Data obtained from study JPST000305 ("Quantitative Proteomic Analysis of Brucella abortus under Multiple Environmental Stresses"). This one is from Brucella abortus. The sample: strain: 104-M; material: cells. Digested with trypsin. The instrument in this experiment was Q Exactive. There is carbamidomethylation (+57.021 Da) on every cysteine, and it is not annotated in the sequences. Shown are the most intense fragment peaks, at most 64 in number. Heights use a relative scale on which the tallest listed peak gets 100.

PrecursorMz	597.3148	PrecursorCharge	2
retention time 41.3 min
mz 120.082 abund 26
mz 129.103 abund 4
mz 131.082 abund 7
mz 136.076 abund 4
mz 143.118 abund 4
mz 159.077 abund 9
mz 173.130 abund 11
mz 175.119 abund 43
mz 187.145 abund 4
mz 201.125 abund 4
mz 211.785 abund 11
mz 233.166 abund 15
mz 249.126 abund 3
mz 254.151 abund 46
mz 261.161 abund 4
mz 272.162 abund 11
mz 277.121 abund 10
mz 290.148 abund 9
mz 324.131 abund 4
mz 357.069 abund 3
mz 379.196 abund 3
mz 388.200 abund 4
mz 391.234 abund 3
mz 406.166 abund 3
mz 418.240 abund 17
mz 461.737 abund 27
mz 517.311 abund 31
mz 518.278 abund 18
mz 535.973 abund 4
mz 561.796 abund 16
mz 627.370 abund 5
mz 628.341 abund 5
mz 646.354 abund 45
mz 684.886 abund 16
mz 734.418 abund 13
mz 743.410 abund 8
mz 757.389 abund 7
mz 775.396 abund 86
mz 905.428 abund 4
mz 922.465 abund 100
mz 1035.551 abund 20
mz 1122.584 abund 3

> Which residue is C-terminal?
Residue: arginine (R).

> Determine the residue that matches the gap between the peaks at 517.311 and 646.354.
The residue mass of glutamate (E) is 129.043, which matches the gap of 129.043.

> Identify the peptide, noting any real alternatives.
1) ASLFEEVKDR, secure

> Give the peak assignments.
922.47 is y7+, 775.40 is y6+, 254.15 is b3-H2O+, 646.35 is y5+, 175.12 is y1+, 517.31 is y4+, 461.74 is y7++, 120.08 is imm F, 1035.55 is y8+, 518.28 is y8++, 418.24 is y3+, 561.80 is y9++, 233.17 is internal LF-CO, 272.16 is b3+, 173.13 is internal SL-CO, 277.12 is internal FE, 159.08 is b2+, 290.15 is y2+, 757.39 is y6-H2O+, 131.08 is a2+, 628.34 is y5-H2O+, 388.20 is y6++, 201.13 is internal SL, 261.16 is internal LF, 249.13 is internal FE-CO, 1122.58 is y9+, 379.20 is y6-H2O++

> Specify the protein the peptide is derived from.
Phosphate import ATP-binding protein PstB (pstB, Q57AC2), residues 153 to 162.